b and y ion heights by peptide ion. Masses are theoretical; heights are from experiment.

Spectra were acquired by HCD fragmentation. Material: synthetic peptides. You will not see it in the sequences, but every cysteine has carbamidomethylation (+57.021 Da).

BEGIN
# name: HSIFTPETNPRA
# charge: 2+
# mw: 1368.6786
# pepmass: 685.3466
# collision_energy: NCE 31
        mz        int        Ion
   225.098        831         b2
   338.182        362         b3
   343.209        216         y3
   485.251        235         b4
   784.395        873         y7
   885.442        272         y8
  1032.511        783         y9
  1145.595        999        y10
  1232.627        628        y11
END

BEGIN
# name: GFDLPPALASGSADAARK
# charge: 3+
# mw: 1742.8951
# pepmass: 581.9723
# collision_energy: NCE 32
        mz        int        Ion
   147.113          5         y1
   205.097        131         b2
   320.124        306         b3
   374.251          3         y3
   431.723          3       y9++
   433.208         11         b4
   445.288         40         y4
   467.241          4      y10++
   523.783         11      y11++
   559.302         11      y12++
   560.315         18         y5
   607.828        120      y13++
   631.352         13         y6
   656.354        999      y14++
   712.896         27      y15++
   718.384         10         y7
   770.410         21      y16++
   775.406         30         y8
   862.438         57         y9
   933.475         53        y10
  1046.559         24        y11
  1117.596         16        y12
  1214.649         41        y13
END

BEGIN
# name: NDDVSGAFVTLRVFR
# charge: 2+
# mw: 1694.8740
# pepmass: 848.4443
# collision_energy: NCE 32
        mz        int        Ion
   175.119        276         y1
   230.077        201         b2
   322.187         42         y2
   345.104        261         b3
   421.256         49         y3
   444.173         58         b4
   531.205         33         b5
   626.862         88      y11++
   676.396        999      y12++
   733.909        952      y13++
   791.423         69      y14++
  1165.684         39        y10
  1252.716        114        y11
  1275.633         40        b12
  1521.770         93        b14
END

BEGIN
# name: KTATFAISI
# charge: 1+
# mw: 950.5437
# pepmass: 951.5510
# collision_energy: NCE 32
        mz        int        Ion
   219.134         38         y2
   230.150         70         b2
   301.187        127         b3
   402.235        155         b4
   403.255         21         y4
   549.303        350         b5
   620.340        888         b6
   733.424        999         b7
   820.456        251         b8
END

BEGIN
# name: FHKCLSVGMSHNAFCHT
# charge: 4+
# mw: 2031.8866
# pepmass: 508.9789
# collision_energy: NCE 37
        mz        int        Ion
   120.066         53         y1
   129.066         78       y2++
   257.124        436         y2
   285.135        999         b2
   287.134         67       b4++
   413.230        104         b3
   417.155        259         y3
   564.224        121         y4
   573.260        213         b4
   581.232        254      y10++
   635.261        197         y5
   749.304        248         y6
   886.362         80         y7
  1161.456         69        y10
END

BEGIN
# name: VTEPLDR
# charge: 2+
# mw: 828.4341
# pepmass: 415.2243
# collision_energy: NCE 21
        mz        int        Ion
   175.119         56         y1
   201.123        391         b2
   250.645        104       y4++
   290.146         85         y2
   315.166         28       y5++
   330.166         34         b3
   365.690         90       y6++
   403.230         37         y3
   427.219          2         b4
   500.283        999         y4
   629.325        821         y5
   655.330          3         b6
   730.373        391         y6
END

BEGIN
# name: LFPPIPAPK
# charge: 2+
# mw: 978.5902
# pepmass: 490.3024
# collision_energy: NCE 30
        mz        int        Ion
   147.113         16         y1
   244.166         36         y2
   261.160         60         b2
   311.700         44       y6++
   360.226        999       y7++
   412.255        101         y4
   433.760          3       y8++
   525.340         16         y5
   622.392        154         y6
   719.445        382         y7
   736.439         18         b7
   833.492         22         b8
END

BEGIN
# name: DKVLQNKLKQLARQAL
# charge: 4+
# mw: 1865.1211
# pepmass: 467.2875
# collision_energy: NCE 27
        mz        int        Ion
   132.102        538         y1
   203.139         75         y2
   244.129        223         b2
   292.674         35       b5++
   336.214         41       y6++
   343.198        186         b3
   390.256         36     y10+++
   399.243         99     b10+++
   400.243         44       y7++
   436.938        100     b11+++
   456.282        330         b4
   464.290         62       y8++
   470.285         79       b8++
   470.956         51     y12+++
   487.299        263         y4
   508.651        371     y13+++
   520.832        302       y9++
   534.332        302       b9++
   541.674        817     y14+++
   555.337        165     b14+++
   558.336        547         y5
   579.016        999     b15+++
   584.880         54      y10++
   598.362        144      b10++
   641.901        257      y11++
   671.420        334         y6
   705.931        203      y12++
   762.473        102      y13++
   799.478         60         y7
END

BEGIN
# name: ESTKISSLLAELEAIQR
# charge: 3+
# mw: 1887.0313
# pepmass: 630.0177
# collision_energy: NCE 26
        mz        int        Ion
   175.119        132         y1
   217.082         16         b2
   303.178        216         y2
   308.674          8       y5++
   365.216         97       y6++
   416.262        295         y3
   423.732         64       b8++
   429.738         30       y7++
   446.225         19         b4
   465.256         60       y8++
   480.274        204       b9++
   487.299        561         y4
   515.793        208      b10++
   521.798         27       y9++
   559.309         40         b5
   580.314        356      b11++
   616.341        999         y5
   636.856         82      b12++
   646.341         35         b6
   701.377         86      b13++
   729.425        576         y6
   733.373         48         b7
   736.896         47      b14++
   836.486          7      y15++
   846.457        384         b8
   858.468        433         y7
   929.505        363         y8
   959.541        199         b9
  1030.578        123        b10
  1042.589         31         y9
  1159.620        230        b11
  1272.705         17        b12
END

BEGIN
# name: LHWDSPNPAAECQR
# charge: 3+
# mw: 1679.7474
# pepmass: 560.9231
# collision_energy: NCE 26
        mz        int        Ion
   175.119         11         y1
   251.150        125         b2
   303.178          8         y2
   320.148         12       b5++
   332.148         23       y5++
   368.674         88       b6++
   416.193        776       y7++
   425.696        151       b7++
   437.230         41         b3
   463.208        106         y3
   474.222        140       b8++
   509.741         68       b9++
   521.740         13       y9++
   545.259         38      b10++
   552.257         58         b4
   592.251        239         y4
   639.289        337         b5
   663.288        999         y5
   734.325        270         y6
   736.341         31         b6
   831.378        486         y7
   850.384        839         b7
   945.421         12         y8
  1018.474         23         b9
END

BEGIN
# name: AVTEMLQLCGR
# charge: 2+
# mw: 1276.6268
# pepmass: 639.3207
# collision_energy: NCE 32
        mz        int        Ion
   171.113        520         b2
   175.119        246         y1
   232.140        218         y2
   272.160        206         b3
   373.703         23       y6++
   392.171        495         y3
   401.203        149         b4
   439.223         69       y7++
   505.255        581         y4
   532.244         70         b5
   554.268         15       y9++
   633.314        957         y5
   645.328         35         b6
   746.398        999         y6
   773.386         15         b7
   877.438        936         y7
   886.470         14         b8
  1006.481        453         y8
  1046.501         22         b9
  1107.529        808         y9
END

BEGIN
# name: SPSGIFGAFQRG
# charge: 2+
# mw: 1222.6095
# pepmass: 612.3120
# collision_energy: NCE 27
        mz        int        Ion
   185.092        191         b2
   232.140         38         y2
   272.124         77         b3
   329.146        225         b4
   360.199         47         y3
   391.701         33       y7++
   442.230        344         b5
   448.243          6       y8++
   507.267        121         y4
   520.270         24      y10++
   568.796        272      y11++
   574.796         45      b11++
   578.305         95         y5
   589.298        111         b6
   635.326        565         y6
   646.320         18         b7
   717.357         36         b8
   782.394        999         y7
   864.425         12         b9
   895.478        108         y8
   952.500        212         y9
   992.484          9        b10
  1039.532        281        y10
  1136.585          5        y11
END

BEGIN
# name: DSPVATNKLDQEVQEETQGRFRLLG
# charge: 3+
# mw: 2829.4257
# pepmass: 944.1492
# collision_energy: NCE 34
        mz        int        Ion
   189.123         28         y2
   203.066         89         b2
   300.119        270         b3
   399.187        346         b4
   409.753         25       y7++
   458.309         26         y4
   470.225        210         b5
   473.783         23       y8++
   524.307        179       y9++
   571.272         76         b6
   585.293         28      b11++
   588.828        160      y10++
   605.377         80         y5
   653.349         49      y11++
   685.315         15         b7
   717.378         87      y12++
   766.913        247      y13++
   813.410         18         b8
   818.500         30         y7
   831.434        138      y14++
   895.463        999      y15++
   926.494         66         b9
   952.977        695      y16++
  1009.519        845      y17++
  1041.521         37        b10
  1047.606         49         y9
  1073.566        415      y18++
  1130.588        511      y19++
  1176.648         23        y10
  1181.111        709      y20++
  1187.069         21      b21++
  1216.630        726      y21++
  1266.164        147      y22++
  1314.691         87      y23++
END